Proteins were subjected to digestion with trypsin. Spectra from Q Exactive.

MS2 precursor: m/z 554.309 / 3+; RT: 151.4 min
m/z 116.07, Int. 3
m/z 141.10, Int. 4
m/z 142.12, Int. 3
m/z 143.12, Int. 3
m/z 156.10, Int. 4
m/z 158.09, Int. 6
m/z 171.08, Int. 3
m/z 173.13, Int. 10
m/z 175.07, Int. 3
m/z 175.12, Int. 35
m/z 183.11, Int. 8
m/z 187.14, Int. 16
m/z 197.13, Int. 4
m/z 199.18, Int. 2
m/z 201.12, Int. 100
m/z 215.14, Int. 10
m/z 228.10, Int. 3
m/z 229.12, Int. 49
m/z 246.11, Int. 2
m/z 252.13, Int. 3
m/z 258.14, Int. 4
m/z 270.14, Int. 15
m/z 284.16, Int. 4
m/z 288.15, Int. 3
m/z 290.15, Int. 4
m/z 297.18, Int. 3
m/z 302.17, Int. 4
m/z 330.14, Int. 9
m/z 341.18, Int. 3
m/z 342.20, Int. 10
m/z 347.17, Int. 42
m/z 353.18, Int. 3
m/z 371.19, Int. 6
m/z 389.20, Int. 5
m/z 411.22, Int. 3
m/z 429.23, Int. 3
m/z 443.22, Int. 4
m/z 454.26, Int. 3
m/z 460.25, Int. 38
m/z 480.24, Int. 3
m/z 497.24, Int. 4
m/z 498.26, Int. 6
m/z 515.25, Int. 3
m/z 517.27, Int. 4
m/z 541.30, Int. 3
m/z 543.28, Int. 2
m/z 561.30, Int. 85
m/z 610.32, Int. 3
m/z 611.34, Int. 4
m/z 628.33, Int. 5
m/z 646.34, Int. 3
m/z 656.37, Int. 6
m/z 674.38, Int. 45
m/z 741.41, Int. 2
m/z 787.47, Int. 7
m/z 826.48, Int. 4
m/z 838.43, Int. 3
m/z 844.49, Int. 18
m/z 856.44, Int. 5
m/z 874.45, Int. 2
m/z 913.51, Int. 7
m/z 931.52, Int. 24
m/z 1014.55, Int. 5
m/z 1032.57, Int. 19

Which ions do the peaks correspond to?
175.12 → y(1)
290.15 → y(2)
347.17 → y(3)
460.25 → y(4)
561.30 → y(5)
674.38 → y(6)
787.47 → y(7)
844.49 → y(8)
931.52 → y(9)
1032.57 → y(10)
229.12 → b(2)
342.20 → b(3)
429.23 → b(4)
874.45 → b(9)
158.09 → y(1)-NH3
330.14 → y(3)-NH3
443.22 → y(4)-NH3
543.28 → y(5)-H2O
656.37 → y(6)-H2O
826.48 → y(8)-H2O
913.51 → y(9)-H2O
1014.55 → y(10)-H2O
411.22 → b(4)-H2O
498.26 → b(5)-H2O
611.34 → b(6)-H2O
856.44 → b(9)-H2O
201.12 → a(2)
175.07 → internal-SS
187.14 → internal-LT-CO
197.13 → internal-LT-H2O
215.14 → internal-LT
228.10 → internal-TSG-H2O
246.11 → internal-TSG
258.14 → internal-SGL
270.14 → internal-ISS-H2O
284.16 → internal-SLT-H2O
288.15 → internal-ISS
302.17 → internal-SLT
389.20 → internal-SSLT

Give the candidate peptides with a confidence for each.
DLISSLTSGLLTIGDR - very high, 99%

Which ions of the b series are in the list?
b2, b3, b4 and b9.

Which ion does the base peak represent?
The ion at m/z 201.12 is a(2), corresponding to the first 2 residues (DL), charge 1+, minus CO.

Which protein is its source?
ATP-citrate synthase (aclyb, A0A8C4EIW4), residues 939 to 954 (not unique: other genes encoding it, 6).

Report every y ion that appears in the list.
y1, y2, y3, y4, y5, y6, y7, y8, y9 and y10.